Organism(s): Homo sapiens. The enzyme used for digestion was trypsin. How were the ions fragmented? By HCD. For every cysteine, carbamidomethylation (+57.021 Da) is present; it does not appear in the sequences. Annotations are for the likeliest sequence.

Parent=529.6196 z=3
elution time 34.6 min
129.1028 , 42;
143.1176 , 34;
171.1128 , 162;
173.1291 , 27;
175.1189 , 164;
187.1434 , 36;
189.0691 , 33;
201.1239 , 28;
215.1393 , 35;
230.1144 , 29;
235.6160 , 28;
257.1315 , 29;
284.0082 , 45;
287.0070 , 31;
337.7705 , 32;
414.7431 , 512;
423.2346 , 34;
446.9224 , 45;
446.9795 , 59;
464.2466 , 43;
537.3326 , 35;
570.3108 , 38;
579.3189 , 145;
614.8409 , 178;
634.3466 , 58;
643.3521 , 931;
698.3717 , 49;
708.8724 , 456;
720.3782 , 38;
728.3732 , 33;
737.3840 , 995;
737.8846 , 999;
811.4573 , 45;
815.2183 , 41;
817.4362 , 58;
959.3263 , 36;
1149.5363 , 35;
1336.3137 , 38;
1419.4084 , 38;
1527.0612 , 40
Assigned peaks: {"y1": 175.1189, "y6^2+": 414.7431, "y9^2+": 579.3189, "y10^2+": 614.8409, "y11^2+": 643.3521, "y12^2+": 708.8724, "y13^2+": 737.3840, "b2": 171.1128, "y4-NH3": 570.3108, "y5-NH3": 698.3717, "y6-NH3": 811.4573, "y11-H2O^2+": 634.3466, "y13-H2O^2+": 728.3732, "a2": 143.1176, "int(TL-CO)": 187.1434, "int(GM)": 189.0691, "int(TL)": 215.1393, "int(GAT)": 230.1144, "y13^2+ isotope": 737.8846}
Match: IGMGATLDIQRQQR
Chance of being right: 0.99
Modified residues: none; Molecular formula: C65H115N23O21S; Calculated monoisotopic mass: 1585.8359 Da; Cleavages seen: 7 of 13; From protein: Ubiquitin-associated domain-containing protein 2 (UBAC2, Q8NBM4); Observed mass: 1585.837 Da